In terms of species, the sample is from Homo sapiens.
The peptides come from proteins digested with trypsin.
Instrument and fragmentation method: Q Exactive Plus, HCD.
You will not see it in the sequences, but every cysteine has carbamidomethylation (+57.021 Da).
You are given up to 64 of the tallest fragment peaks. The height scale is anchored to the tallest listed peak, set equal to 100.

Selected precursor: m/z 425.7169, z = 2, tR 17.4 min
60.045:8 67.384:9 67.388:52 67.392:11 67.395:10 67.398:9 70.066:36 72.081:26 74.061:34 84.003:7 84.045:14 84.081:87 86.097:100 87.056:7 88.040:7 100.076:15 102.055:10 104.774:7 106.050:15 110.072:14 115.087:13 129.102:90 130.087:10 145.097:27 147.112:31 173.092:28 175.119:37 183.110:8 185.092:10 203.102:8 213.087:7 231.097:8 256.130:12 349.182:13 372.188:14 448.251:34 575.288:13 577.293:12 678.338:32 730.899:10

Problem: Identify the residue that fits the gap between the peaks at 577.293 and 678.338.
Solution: Gap: 101.045 | Match: threonine (T) | Residue mass: 101.048

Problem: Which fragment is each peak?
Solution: 175.12 = y1, 349.18 = y3, 448.25 = y4, 577.29 = y5, 678.34 = y6, 173.09 = b2, 256.13 = b3-H2O, 145.10 = a2, 60.05 = immonium S, 72.08 = immonium V, 74.06 = immonium T, 84.05 = immonium E-H2O, 102.06 = immonium E

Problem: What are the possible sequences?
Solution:
1. ATTEVSSR - very high, 99%

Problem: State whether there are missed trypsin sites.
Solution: None were missed.

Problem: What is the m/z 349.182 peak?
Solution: m/z: 349.182 | Ion: y3 | Description: the last 3 residues (SSR), charge 1+

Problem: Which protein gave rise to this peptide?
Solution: MAD2L1-binding protein (MAD2L1BP, Q15013), residues 115 to 122.

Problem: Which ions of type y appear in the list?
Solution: y1, y3, y4, y5 and y6.